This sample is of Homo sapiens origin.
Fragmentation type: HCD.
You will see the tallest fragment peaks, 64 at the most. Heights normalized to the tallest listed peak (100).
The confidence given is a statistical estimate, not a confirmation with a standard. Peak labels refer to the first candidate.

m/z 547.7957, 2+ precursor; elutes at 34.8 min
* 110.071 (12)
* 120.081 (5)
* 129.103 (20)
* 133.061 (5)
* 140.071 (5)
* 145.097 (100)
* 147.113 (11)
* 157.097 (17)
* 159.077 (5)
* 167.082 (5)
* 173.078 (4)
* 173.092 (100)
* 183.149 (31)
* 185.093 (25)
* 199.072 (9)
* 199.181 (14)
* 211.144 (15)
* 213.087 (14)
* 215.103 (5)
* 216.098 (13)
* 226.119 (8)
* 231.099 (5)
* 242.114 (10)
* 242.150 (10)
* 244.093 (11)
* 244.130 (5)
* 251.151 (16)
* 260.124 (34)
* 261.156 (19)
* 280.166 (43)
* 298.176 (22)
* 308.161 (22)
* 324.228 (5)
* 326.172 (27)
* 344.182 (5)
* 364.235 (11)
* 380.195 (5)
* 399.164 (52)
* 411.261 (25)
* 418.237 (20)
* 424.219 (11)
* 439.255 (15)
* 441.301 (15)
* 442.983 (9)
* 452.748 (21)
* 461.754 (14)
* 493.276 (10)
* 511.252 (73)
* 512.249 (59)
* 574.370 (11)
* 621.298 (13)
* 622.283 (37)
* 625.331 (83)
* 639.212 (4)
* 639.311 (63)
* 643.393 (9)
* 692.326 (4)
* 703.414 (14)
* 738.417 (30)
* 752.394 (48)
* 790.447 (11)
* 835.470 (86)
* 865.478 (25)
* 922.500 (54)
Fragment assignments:
immonium H 110.071
y1 133.061
a2 145.097
int. SP-CO 157.097
int. AS 159.077
int. SP-H2O 167.082
b2 173.092
int. PI-CO 183.149
int. SP 185.093
int. PI 211.144
b3-H2O 242.114
y2-H2O 244.093
int. LH 251.151
b3 260.124
int. SPI-H2O 280.166
int. SPI 298.176
int. PII 324.228
int. ILH 364.235
int. LHE 380.195
y3 399.164
int. SPII 411.261
y7^2+ 418.237
y8-H2O^2+ 452.748
y8^2+ 461.754
int. ILHE 493.276
y4 512.249
int. PIILH 574.370
y5 625.331
int. PIILHE 703.414
y6 738.417
y7 835.470
y8 922.500
Putative IDs:
1. TASPIILHEN: secure, 99%
Modifications: none
Calculated mass: 1093.5768 Da
Precursor mass error: +0.1 ppm
Cleavages seen: 7 of 9
Residues whose order the peaks leave open: T1-A2, H8-E9